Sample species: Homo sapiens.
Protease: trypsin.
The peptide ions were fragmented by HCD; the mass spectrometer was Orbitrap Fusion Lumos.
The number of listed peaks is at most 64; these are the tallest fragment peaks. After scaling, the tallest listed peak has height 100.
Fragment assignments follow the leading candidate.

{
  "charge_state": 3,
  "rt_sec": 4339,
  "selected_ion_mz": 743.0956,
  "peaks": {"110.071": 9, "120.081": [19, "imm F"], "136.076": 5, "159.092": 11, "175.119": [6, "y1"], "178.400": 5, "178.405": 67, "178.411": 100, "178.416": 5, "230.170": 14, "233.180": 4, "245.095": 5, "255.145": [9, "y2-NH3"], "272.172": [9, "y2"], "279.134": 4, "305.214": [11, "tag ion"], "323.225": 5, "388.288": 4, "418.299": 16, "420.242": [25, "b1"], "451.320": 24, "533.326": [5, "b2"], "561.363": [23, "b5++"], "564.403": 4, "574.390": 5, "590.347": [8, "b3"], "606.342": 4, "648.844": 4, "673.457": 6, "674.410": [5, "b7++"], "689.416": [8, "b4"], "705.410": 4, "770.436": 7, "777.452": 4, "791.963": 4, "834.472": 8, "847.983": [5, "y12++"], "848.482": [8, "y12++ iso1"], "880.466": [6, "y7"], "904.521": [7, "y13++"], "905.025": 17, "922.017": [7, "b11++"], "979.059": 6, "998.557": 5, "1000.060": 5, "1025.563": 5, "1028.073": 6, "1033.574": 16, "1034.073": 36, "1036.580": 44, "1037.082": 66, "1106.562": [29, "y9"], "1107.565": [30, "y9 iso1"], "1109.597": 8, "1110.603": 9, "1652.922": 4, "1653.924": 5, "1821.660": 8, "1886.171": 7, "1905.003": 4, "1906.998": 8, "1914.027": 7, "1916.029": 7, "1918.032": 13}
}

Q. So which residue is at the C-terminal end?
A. Arginine, written R.

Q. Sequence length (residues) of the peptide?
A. Peptide length = 14 residues.

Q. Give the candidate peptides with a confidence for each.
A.
1. (tmtpro)-DIGVK(tmtpro)PEFSFNIPR, 99%

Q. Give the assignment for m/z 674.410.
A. What appears at m/z 674.410 is b7++, namely the first 7 residues (DIGVKPE), charge 2+.

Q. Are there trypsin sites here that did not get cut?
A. No missed sites.